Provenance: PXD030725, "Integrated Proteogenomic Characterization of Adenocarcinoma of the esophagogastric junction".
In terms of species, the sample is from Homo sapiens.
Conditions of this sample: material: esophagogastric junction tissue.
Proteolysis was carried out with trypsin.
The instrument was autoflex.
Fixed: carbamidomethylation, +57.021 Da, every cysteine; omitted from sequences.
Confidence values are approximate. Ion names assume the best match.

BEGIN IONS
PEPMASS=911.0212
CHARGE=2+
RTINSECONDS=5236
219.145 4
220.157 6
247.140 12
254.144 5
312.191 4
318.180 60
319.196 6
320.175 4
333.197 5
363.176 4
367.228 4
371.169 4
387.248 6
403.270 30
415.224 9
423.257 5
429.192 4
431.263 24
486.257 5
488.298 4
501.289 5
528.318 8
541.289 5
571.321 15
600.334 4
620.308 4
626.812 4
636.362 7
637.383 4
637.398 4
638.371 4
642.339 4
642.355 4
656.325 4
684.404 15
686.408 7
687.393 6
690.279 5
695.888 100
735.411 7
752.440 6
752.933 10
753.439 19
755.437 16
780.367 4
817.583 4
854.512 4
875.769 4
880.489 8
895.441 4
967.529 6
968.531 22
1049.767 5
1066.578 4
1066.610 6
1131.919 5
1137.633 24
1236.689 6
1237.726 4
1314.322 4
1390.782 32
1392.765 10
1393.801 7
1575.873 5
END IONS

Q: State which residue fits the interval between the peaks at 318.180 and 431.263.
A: Observed 113.083, residue mass 113.084, matched to leucine or isoleucine (L/I).

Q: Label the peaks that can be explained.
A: 423.26: y3 +YLK | 636.36: y5 +NV | 880.49: y7 +ML | 967.53: y8 +S | 1066.61: y9 +V | 1137.63: y10 +A | 1236.69: y11 +V | 1390.78: y13 +PG | 695.89: y13++ | 752.44: y14++ +L | 247.14: b2 +FV | 318.18: b3 +A | 431.26: b4 +L | 528.32: b5 +P | 684.40: b7 +GV | 755.44: b8 +A | 854.51: b9 +V | 638.37: y12-H2O++ | 219.15: a2 | 403.27: a4

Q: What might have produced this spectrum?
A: FVALPGVAVSMLNVYLK
Match probability: 99%
Also possible: none in contention

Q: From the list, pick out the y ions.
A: y3, y5, y7, y8, y9, y10, y11, y13 and y14.

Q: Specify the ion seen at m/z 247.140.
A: The peak at m/z 247.140 belongs to b2, i.e. the first 2 residues (FV), charge 1+.

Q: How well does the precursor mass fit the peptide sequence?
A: Error in ppm: +0.5 (calculated m/z 911.0208).